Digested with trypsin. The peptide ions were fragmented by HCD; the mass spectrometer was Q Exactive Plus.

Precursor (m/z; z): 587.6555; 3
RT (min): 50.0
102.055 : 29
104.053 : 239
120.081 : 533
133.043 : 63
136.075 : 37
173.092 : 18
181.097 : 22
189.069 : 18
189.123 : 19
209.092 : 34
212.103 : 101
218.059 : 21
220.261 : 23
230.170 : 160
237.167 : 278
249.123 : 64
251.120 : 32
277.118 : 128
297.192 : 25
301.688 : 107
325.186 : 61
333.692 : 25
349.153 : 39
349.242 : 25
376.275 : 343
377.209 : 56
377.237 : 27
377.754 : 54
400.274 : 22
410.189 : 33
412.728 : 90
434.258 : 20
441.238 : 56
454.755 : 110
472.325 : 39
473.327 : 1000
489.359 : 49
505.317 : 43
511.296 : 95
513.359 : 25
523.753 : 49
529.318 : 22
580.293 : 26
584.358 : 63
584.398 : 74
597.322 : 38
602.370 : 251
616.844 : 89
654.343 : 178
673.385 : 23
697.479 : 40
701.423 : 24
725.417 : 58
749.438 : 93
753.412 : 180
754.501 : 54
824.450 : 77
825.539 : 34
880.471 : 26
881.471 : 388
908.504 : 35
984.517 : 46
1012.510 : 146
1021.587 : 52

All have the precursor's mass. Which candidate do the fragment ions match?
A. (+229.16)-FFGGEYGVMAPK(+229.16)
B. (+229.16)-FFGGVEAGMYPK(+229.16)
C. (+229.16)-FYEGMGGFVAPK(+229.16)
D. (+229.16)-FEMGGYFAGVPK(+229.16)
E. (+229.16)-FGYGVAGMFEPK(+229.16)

It's E: (+229.16)-FGYGVAGMFEPK(+229.16). The counts of b and y ions that match are 4 for A, 6 for B, 4 for C, 4 for D and 15 for E.

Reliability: 0.99
Labelled peaks:
immonium E: 102.055
immonium M: 104.053
immonium F: 120.081
immonium Y: 136.075
GM internal: 189.069
tag ion: 230.170
y2++: 237.167
FE-CO internal: 249.123
FE internal: 277.118
y3++: 301.688
a1: 349.242
y1: 376.275
b1: 377.237
b2: 434.258
y2: 473.327
y3-H2O: 584.358
b3: 597.322
y3: 602.370
b4: 654.343
a5: 725.417
y4: 749.438
b5: 753.412
b6: 824.450
y5: 880.471
b7: 881.471
a8: 984.517
b8: 1012.510